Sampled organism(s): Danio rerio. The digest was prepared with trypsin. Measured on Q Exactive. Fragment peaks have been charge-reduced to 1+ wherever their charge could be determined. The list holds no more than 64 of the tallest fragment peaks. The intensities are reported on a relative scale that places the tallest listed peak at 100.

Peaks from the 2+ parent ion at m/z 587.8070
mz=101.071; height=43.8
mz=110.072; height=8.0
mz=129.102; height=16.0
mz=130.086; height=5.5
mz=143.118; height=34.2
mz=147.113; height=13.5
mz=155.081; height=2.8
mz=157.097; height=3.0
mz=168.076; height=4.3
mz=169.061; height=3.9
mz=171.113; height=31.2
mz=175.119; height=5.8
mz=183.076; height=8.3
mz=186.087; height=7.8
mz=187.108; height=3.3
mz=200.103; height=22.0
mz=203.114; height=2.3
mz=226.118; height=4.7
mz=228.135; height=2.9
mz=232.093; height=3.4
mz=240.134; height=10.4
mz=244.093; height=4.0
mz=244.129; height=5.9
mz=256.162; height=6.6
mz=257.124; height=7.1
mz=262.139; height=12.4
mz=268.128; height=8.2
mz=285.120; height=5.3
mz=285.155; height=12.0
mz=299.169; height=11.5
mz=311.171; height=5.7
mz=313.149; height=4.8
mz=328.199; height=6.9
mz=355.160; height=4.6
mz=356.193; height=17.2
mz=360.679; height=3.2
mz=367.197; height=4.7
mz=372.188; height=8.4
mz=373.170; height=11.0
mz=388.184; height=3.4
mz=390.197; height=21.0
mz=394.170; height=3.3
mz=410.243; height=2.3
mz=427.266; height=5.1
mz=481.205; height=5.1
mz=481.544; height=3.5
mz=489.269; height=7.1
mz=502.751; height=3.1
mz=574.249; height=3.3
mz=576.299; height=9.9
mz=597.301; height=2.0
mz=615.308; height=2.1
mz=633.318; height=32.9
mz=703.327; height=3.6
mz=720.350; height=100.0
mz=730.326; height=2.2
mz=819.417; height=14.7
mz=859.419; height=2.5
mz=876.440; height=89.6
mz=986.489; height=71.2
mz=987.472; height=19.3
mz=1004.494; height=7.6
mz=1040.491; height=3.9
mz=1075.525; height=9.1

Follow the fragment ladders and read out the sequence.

The neutral mass calculated from the precursor m/z 587.8070 and charge 2+ is 1173.599 Da.

The y ions, taken from the C-terminus, build up from water plus a proton (19.018):
y1 147.113: +128.095 = K
y2 262.139: +115.026 = D
y3 390.197: +128.058 = Q
y4 489.269: +99.072 = V
y5 576.299: +87.030 = S
y6 633.318: +57.019 = G
y7 720.350: +87.032 = S
y8 819.417: +99.067 = V
y9 876.440: +57.023 = G
y10 1004.494: +128.054 = Q
y11 1075.525: +71.031 = A
From the last y ion up to MH+: 99.08 = V

Beginning at a proton (1.007), read the b ions from the N-terminus:
b2 171.113: +170.106 = a gap consistent with A + V, or G + L/I
b3 299.169: +128.056 = Q
b4 356.193: +57.024 = G

The match is VAQGVSGSVQDK (calculated mass 1173.599 Da).

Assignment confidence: secure
Interpreted peaks:
147.11  y1
262.14  y2
390.20  y3
489.27  y4
576.30  y5
633.32  y6
720.35  y7
360.68  y7(2+)
819.42  y8
876.44  y9
1004.49  y10
502.75  y10(2+)
1075.53  y11
171.11  b2
299.17  b3
356.19  b4
129.10  y1-18
130.09  y1-17
244.13  y2-18
372.19  y3-18
373.17  y3-17
615.31  y6-18
703.33  y7-17
859.42  y9-17
986.49  y10-18
987.47  y10-17
143.12  a2
328.20  a4
157.10  int. GV
186.09  int. QG
187.11  int. VS
200.10  int. AQ
228.14  int. VQ
232.09  int. SGS
244.09  int. QD
257.12  int. AQG
285.16  int. QGV
101.07  immonium Q